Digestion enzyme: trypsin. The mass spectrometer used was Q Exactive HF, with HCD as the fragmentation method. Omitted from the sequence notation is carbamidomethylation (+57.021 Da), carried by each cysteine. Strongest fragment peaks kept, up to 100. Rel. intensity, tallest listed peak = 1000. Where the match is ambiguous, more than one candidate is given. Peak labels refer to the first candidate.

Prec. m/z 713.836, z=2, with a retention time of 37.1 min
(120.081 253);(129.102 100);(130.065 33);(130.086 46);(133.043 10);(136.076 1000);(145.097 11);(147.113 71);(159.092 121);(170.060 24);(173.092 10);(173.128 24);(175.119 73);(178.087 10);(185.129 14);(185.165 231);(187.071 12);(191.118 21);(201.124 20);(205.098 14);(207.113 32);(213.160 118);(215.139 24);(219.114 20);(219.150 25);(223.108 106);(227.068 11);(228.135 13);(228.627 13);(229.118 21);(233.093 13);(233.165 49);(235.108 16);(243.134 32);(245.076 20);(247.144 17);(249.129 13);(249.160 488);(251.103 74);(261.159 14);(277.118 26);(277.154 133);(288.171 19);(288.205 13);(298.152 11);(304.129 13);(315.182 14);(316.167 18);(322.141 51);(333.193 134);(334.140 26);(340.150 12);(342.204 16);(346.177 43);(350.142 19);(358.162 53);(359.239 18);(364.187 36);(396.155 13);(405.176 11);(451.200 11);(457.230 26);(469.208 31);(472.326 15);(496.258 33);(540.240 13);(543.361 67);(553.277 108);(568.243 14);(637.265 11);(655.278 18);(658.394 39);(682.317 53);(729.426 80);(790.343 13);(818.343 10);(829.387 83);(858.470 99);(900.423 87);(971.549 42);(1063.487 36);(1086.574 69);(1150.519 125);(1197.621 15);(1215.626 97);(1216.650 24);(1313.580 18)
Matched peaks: 147.113: y1 +K, 333.193: y2 +W, 496.258: y3 +Y, 553.277: y4 +G, 682.317: y5 +E, 829.387: y6 +F, 900.423: y7 +A, 1063.487: y8 +Y, 1150.519: y9 +S, 1313.580: y10 +Y, 277.154: b2 +LY, 364.187: b3 +S, 129.102: y1-H2O, 130.086: y1-NH3, 315.182: y2-H2O, 316.167: y2-NH3, 346.177: b3-H2O, 249.160: a2, 187.071: internal-EG, 191.118: internal-AF-CO, 207.113: internal-YA-CO, 219.114: internal-AF, 223.108: internal-YS-CO, 233.093: internal-YS-H2O, 235.108: internal-YA, 251.103: internal-YS, 277.118: internal-FE, 304.129: internal-SYA-H2O, 322.141: internal-SYA, 334.140: internal-FEG, 405.176: internal-AFEG, 469.208: internal-SYAF, 120.081: immonium F, 136.076: immonium Y, 159.092: immonium W
Possible sequences:
* LYSYAFEGYWK | 99%
Calculated monoisotopic mass: 1425.6605 Da
Explained intensity: 67%
Backbone bonds with an ion: 10 of 10
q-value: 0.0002
Order taken from the database: none